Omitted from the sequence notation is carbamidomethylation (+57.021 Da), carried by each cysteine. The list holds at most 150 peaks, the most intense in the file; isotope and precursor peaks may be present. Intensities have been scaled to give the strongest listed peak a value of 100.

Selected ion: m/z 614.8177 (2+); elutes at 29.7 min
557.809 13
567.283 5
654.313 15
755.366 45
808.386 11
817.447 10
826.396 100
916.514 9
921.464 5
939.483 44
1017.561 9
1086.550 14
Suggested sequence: AAFLATSQEYK
Reliability: 99%
Mods: none | Chemical formula: C56H85N13O18 | Explained intensity: 86% | Bonds covered: 6 of 10 | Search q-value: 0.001 | Peptide ends: one end was not made by the enzyme
Peak labels: 826.396 = y7, 755.366 = y6, 939.483 = y8, 654.313 = y5, 1086.550 = y9, 808.386 = y7-H2O, 567.283 = y4, 921.464 = y8-H2O

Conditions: Source organism: Arabidopsis thaliana. Sample conditions: strain: Col-0; time: 2.5 weeks growth; medium: soil, 16 hour photoperiod. Cleaved with trypsin. Recorded on Q Exactive.